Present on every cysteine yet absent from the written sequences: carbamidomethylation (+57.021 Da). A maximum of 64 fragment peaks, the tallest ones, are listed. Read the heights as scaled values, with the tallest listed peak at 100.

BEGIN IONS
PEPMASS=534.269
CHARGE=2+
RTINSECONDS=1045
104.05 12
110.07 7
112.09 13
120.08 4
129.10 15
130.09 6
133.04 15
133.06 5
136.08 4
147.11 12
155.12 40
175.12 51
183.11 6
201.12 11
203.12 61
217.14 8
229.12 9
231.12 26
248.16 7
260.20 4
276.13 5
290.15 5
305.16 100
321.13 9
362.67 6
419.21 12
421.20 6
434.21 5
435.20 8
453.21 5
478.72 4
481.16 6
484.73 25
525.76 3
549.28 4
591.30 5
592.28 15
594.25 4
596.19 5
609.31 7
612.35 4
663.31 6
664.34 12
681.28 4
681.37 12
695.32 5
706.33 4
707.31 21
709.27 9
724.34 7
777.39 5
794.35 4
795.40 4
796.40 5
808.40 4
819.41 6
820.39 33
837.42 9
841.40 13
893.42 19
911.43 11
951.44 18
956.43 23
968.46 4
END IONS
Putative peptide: VMLDYRDR
Confidence: 98%
Chemical formula: C45H74N14O14S | Calculated monoisotopic mass: 1066.5230 Da | Share of listed intensity explained: 61% | Bonds covered: 6 of 7 | Source protein: Afamin (Afm, O89020)
Assigned peaks:
* 104.05 = immonium M
* 112.09 = immonium R-NH3
* 136.08 = immonium Y
* 175.12 = y1+
* 201.12 = int LD-CO
* 203.12 = a2+
* 229.12 = int LD
* 231.12 = b2+
* 290.15 = y2+
* 305.16 = y4++
* 362.67 = y5++
* 419.21 = y6++
* 435.20 = int DYR
* 484.73 = y7++
* 591.30 = y4-H2O+
* 592.28 = y4-NH3+
* 609.31 = y4+
* 706.33 = y5-H2O+
* 707.31 = y5-NH3+
* 724.34 = y5+
* 819.41 = y6-H2O+
* 820.39 = y6-NH3+
* 837.42 = y6+
* 893.42 = b7+
* 951.44 = y7-NH3+
* 968.46 = y7+

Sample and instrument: Sample: Mus musculus. Conditions of this sample: material: blood plasma. For digestion, trypsin was used. Fragmented using HCD.